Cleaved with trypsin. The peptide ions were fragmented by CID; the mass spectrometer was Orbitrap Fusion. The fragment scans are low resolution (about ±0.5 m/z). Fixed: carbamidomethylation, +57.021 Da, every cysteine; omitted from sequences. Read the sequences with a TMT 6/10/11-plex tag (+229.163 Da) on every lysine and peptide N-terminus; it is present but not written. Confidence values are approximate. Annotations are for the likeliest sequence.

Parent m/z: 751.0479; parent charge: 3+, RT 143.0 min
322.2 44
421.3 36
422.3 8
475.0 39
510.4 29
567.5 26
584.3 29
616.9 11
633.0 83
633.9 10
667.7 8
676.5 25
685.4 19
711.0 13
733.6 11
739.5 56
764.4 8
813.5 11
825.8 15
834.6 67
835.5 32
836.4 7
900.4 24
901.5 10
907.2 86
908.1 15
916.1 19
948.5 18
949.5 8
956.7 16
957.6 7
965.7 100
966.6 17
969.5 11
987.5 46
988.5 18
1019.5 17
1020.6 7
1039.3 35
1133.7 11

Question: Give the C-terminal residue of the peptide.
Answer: Arginine, R.

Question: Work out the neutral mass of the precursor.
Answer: 2250.122 Da, obtained as 3 × (m/z − 1.00728).

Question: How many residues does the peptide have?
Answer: 17 residues in total.

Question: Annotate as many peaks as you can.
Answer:
m/z 322.2: y2
m/z 421.3: y3
m/z 422.3: y3 isotope
m/z 475.0: b6++
m/z 510.4: b7++
m/z 567.5: b8++
m/z 584.3: y4
m/z 616.9: y10++
m/z 633.0: b9++
m/z 676.5: b10++
m/z 685.4: y5
m/z 711.0: b11-H2O++
m/z 764.4: b4
m/z 813.5: y6
m/z 834.6: b13++
m/z 900.4: y7
m/z 901.5: y7 isotope
m/z 907.2: b14-H2O++
m/z 916.1: b14++
m/z 948.5: b6
m/z 949.5: b6 isotope
m/z 956.7: b15-H2O++
m/z 965.7: b15++
m/z 969.5: y8-H2O
m/z 987.5: y8
m/z 988.5: y8 isotope
m/z 1019.5: b7
m/z 1020.6: b7 isotope
m/z 1039.3: b16++
m/z 1133.7: b8

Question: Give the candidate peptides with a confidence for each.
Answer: YIEEALANMSSQTYVFR
P(correct): 0.99

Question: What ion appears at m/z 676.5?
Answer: The signal at m/z 676.5 corresponds to b10++, namely the first 10 residues (YIEEALANMS), charge 2+.

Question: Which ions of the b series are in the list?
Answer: b4, b6, b7, b8, b9, b10, b13, b14, b15 and b16.